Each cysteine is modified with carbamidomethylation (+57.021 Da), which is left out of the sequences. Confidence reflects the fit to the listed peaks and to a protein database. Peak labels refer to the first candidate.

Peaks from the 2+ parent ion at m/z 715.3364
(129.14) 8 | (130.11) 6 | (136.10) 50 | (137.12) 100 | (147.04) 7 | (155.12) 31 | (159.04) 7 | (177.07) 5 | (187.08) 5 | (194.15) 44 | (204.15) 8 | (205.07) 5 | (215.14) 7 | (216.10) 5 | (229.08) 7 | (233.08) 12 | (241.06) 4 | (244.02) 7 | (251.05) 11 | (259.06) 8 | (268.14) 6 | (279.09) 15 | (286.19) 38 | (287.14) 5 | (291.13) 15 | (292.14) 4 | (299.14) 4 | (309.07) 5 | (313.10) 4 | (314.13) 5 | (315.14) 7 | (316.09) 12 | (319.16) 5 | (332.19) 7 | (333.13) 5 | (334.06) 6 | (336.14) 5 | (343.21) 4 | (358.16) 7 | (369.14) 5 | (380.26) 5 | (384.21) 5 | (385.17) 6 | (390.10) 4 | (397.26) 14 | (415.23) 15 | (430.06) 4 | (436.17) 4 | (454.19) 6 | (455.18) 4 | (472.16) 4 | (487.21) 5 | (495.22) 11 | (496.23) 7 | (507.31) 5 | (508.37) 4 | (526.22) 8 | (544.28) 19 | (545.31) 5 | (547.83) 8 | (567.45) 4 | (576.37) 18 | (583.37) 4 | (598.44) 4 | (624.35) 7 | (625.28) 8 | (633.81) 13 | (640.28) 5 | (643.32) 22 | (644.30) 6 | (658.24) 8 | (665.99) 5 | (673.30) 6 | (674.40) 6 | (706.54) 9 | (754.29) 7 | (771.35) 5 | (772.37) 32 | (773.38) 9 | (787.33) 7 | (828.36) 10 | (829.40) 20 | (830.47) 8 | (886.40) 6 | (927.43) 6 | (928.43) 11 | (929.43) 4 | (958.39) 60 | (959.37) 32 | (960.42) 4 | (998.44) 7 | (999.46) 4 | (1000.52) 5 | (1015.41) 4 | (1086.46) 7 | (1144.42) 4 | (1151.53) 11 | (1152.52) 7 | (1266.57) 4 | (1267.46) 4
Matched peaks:
155.12: y1 +K[Label:13C(6)15N(2)]
286.19: y2 +M
415.23: y3 +E
544.28: y4 +E
643.32: y5 +V
772.37: y6 +E
958.39: y7 +W
547.83: y8++ +K[Label:13C(6)15N(2)]
1151.53: y9 +G
576.37: y9++
1266.57: y10 +D
633.81: y10++
279.09: b2 +YD
336.14: b3 +G
472.16: b4 +K[Label:13C(6)15N(2)]
658.24: b5 +W
787.33: b6 +E
886.40: b7 +V
1015.41: b8 +E
1144.42: b9 +E
137.12: y1-H2O
268.14: y2-H2O
397.26: y3-H2O
526.22: y4-H2O
625.28: y5-H2O
754.29: y6-H2O
454.19: b4-H2O
640.28: b5-H2O
998.44: b8-NH3
251.05: a2
706.54: p-H2O++
159.04: W immonium
545.31: y4 isotope
644.30: y5 isotope
773.38: y6 isotope
959.37: y7 isotope
999.46: b8-NH3 isotope
1152.52: y9 isotope
1267.46: y10 isotope
Assignment: YDGK[Label:13C(6)15N(2)]WEVEEMK[Label:13C(6)15N(2)] [secure, 99%]
Mass error: +1.1 ppm; Intensity explained: 55%

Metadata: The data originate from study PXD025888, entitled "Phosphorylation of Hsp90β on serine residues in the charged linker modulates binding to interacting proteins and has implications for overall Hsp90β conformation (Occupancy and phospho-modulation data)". Species of origin: Homo sapiens. The peptides were measured on Orbitrap Fusion. Fragments were measured at unit resolution, so match them within 0.5 m/z.